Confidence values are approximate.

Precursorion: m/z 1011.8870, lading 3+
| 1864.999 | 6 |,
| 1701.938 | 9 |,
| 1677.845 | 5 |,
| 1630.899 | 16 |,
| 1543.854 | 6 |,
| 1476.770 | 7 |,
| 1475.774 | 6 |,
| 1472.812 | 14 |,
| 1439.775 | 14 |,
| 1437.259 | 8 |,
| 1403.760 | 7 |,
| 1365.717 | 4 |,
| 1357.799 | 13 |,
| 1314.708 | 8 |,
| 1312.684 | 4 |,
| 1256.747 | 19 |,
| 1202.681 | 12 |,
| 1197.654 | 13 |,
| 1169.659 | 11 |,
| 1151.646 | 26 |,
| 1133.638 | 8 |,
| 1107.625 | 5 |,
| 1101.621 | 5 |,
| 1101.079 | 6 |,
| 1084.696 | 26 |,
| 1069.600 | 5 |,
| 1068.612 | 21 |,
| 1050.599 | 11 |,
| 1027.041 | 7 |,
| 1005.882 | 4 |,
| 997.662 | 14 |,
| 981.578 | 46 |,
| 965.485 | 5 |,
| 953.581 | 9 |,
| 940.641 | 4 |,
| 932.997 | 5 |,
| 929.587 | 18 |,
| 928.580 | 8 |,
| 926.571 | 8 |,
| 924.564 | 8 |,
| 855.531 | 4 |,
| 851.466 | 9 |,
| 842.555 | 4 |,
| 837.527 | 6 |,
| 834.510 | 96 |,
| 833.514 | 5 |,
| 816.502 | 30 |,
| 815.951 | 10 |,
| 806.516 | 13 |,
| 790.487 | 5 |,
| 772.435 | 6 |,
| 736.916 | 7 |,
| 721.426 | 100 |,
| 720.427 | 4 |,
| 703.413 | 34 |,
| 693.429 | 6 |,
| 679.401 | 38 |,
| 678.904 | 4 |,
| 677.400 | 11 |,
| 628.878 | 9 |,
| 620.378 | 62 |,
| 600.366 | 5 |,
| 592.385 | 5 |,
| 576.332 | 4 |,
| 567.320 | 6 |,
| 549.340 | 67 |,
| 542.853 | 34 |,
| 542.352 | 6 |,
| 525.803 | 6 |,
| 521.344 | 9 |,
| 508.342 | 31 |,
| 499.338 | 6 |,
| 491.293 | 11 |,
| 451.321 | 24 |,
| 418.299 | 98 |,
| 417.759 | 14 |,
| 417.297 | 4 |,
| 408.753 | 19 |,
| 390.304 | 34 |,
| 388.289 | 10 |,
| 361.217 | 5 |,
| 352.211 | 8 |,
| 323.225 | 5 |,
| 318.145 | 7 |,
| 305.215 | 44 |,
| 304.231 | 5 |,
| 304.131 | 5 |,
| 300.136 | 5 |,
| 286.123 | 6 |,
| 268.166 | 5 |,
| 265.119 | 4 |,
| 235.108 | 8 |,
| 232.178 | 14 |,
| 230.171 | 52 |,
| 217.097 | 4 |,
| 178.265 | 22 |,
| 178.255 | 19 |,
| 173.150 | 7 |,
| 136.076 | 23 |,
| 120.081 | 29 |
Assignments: 451.321 -> y(1) +K[TMTpro]; 508.342 -> y(2) +G; 940.641 -> y(3) +K[TMTpro]; 997.662 -> y(4) +G; 499.338 -> y(4)^2; 1084.696 -> y(5) +S; 542.853 -> y(5)^2; 600.366 -> y(6)^2 +D; 1256.747 -> y(7) +G; 628.878 -> y(7)^2; 1357.799 -> y(8) +T; 679.401 -> y(8)^2; 1472.812 -> y(9) +D; 736.916 -> y(9)^2; 1543.854 -> y(10) +A; 772.435 -> y(10)^2; 1630.899 -> y(11) +S; 815.951 -> y(11)^2; 1701.938 -> y(12) +A; 851.466 -> y(12)^2; 1864.999 -> y(13) +Y; 932.997 -> y(13)^2; 1027.041 -> y(15)^2 +ST; 418.299 -> b(1) +[TMTpro]-L; 549.340 -> b(2) +M; 620.378 -> b(3) +A; 721.426 -> b(4) +T; 834.510 -> b(5) +L; 981.578 -> b(6) +F; 1068.612 -> b(7) +S; 1169.659 -> b(8) +T; 1403.760 -> b(10) +YA; 703.413 -> b(4)-18; 816.502 -> b(5)-18; 1050.599 -> b(7)-18; 1151.646 -> b(8)-18; 1314.708 -> b(9)-18; 390.304 -> a(1); 521.344 -> a(2); 592.385 -> a(3); 693.429 -> a(4); 806.516 -> a(5); 953.581 -> a(6); 1005.882 -> prec-18^3; 217.097 -> int(FS-18); 235.108 -> int(FS); 265.119 -> int(TY); 286.123 -> int(MAT-18); 304.131 -> int(MAT); 120.081 -> Imm-F; 136.076 -> Imm-Y; 305.215 -> cleaved tag
Top candidate: [TMTpro]-LMATLFSTYASADTGDSGK[TMTpro]GK[TMTpro], 99%
Molecular formula: C115[13C]21H220N26[15N]6O42S
Cleavages seen: 20 of 20
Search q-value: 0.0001
From protein: Myosin-6 (Myh6, Q02566)
Location: 617-637
Taxon: Mus musculus
Measured neutral mass: 3032.639 Da
Order not fixed by the main ion series: none

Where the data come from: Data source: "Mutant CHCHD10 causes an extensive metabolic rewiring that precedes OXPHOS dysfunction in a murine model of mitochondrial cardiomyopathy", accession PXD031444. The sample was sourced from Mus musculus. Enzyme: trypsin. Run on Orbitrap Fusion Lumos, fragmented with HCD.